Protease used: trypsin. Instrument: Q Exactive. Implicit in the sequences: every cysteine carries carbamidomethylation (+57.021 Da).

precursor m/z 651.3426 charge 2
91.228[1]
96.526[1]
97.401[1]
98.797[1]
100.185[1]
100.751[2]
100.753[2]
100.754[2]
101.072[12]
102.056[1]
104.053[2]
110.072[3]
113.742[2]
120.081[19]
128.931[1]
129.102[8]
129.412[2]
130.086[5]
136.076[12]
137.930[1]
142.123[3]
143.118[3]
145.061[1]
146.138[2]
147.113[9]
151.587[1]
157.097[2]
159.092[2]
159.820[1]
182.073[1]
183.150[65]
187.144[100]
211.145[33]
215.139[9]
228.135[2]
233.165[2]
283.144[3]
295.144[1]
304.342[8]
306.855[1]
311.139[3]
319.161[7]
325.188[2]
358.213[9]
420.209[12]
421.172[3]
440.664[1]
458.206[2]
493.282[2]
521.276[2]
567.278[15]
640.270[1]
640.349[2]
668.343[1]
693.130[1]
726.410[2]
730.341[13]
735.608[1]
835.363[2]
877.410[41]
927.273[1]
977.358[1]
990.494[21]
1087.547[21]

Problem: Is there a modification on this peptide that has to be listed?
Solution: None.

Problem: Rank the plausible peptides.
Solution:
* TIPLFYFTGDK (99%)

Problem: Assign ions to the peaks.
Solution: 120.081 (imm. F); 129.102 (y(1)-H2O); 130.086 (y(1)-NH3); 136.076 (imm. Y); 147.113 (y(1)); 183.150 (int IP-CO); 187.144 (a(2)); 211.145 (int IP); 215.139 (b(2)); 283.144 (int FY-CO); 311.139 (int FY); 319.161 (y(3)); 358.213 (int PLF); 420.209 (y(4)); 421.172 (int FTGD); 458.206 (int FYF); 521.276 (int PLFY); 567.278 (y(5)); 668.343 (int PLFYF); 730.341 (y(6)); 877.410 (y(7)); 990.494 (y(8)); 1087.547 (y(9))

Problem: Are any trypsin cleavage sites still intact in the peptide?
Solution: None present.

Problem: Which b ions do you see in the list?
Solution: b2.

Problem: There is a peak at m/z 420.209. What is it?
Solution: The peak at m/z 420.209 is assigned to y(4), which represents the last 4 residues (TGDK), charge 1+.